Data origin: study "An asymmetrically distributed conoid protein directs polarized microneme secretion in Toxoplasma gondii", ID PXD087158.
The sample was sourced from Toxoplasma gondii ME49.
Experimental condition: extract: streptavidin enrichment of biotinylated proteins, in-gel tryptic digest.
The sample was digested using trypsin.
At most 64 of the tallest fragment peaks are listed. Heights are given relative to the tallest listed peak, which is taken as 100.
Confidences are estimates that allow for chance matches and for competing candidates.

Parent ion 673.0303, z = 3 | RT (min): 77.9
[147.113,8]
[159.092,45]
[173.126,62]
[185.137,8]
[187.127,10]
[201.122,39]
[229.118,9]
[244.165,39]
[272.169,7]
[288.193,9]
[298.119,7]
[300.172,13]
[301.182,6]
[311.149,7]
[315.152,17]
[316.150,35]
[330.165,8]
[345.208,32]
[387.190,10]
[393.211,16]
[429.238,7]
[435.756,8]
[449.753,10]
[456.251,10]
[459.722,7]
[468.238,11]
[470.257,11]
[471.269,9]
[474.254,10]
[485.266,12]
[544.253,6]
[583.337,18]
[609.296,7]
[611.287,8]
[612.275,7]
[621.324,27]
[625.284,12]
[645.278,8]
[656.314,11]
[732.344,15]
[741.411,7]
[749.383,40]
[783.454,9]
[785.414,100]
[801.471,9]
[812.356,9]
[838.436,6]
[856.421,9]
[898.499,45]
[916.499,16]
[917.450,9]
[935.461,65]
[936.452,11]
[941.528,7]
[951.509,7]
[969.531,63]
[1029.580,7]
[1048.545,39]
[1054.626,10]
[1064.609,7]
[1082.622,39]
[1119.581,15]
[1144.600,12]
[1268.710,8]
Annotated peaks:
y_1 147.113
W immonium 159.092
y_4-NH3^2 229.118
y_2 244.165
LW internal 300.172
TID internal 330.165
b_7^2 393.211
b_8^2 449.753
b_4 456.251
y_7-NH3^2 459.722
y_7^2 468.238
y_4 474.254
b_9^2 485.266
y_5 621.324
y_6 749.383
b_7 785.414
b_8 898.499
y_7-H2O 917.450
y_7 935.461
b_9 969.531
y_8 1048.545
a_10 1054.626
b_10-H2O 1064.609
b_10 1082.622
y_9 1119.581
b_11 1268.710
Best match: ERGITIDIALWQFETPK, 0.99
Modifications: none
Precursor error: +0.5 ppm
Share of listed intensity explained: 58%
Cleavages seen: 10 of 16
Protein's organism: Toxoplasma gondii
Stretches of unproven order: E1-I4, T5-D7, E14-T15